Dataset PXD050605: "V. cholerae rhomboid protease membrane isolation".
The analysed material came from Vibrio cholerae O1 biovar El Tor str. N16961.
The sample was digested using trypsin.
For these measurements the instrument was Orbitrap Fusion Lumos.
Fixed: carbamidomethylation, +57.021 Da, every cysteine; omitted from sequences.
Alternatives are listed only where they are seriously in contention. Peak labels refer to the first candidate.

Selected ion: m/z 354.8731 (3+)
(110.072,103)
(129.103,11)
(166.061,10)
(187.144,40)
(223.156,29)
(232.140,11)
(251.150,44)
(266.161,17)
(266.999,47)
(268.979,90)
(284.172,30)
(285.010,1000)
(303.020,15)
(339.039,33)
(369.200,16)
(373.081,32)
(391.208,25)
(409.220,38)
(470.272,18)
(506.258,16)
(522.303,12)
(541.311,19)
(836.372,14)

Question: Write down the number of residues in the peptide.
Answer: Length: 10 residues.

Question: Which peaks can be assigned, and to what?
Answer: 284.172 is y2 +HK, 470.272 is y4 +SV, 541.311 is y5 +A, 251.150 is b2 +HI, 409.220 is b4 +SA, 522.303 is b5 +L, 129.103 is y1-18, 266.161 is y2-18, 391.208 is b4-18, 223.156 is a2, 110.072 is immonium H

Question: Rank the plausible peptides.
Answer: HISALASVHK [almost certain, 99%]

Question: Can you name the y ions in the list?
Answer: y2, y4 and y5.